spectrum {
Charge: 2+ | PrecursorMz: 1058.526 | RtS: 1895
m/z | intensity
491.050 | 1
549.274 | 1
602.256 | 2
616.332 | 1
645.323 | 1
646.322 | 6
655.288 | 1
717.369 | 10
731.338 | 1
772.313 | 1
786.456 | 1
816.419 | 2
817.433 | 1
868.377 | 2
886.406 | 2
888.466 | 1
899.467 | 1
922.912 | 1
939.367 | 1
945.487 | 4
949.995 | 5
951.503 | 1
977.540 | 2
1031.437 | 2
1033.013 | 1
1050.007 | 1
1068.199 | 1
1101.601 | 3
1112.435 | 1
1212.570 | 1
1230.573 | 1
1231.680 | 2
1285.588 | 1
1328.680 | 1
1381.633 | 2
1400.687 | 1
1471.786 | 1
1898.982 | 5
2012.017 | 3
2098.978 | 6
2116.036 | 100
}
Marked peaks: {"549.274": "y_4+", "646.322": "y_5+", "717.369": "y_6+", "816.419": "y_7+", "1101.601": "y_10+", "1898.982": "y_18+", "949.995": "y_18++", "602.256": "b_6+", "886.406": "b_9+", "655.288": "b_7-H2O+", "868.377": "b_9-H2O+", "1212.570": "b_12-NH3+", "1050.007": "parent-NH3++", "2116.036": "parent+"}
Putative peptide: GC[Carbamidomethyl]PSTVANVETIAVAPTIC[Carbamidomethyl]R (90%)
Modifications: carbamidomethylation on C2 and carbamidomethylation on C19; Chemical formula: C88H150N26O30S2; Monoisotopic mass: 2115.0453 Da; Intensity explained: 76%; Bonds covered: 8 of 19; Protein match: NADH dehydrogenase [ubiquinone] flavoprotein 1, mitochondrial (PDIGIT_LOCUS3753, A0A9W4XJF3); Species: Periconia digitata; Termini: one end was not made by the enzyme; Residues the ladder does not order: G1-C2, P3-V6, A7-V9, T11-A13, T17-R20

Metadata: Species sampled: Periconia digitata. Recorded for this sample: strain: Y3 (CNCM I-4278); material: mycelium. Proteins were proteolysed with trypsin. Instrument used: timsTOF Pro.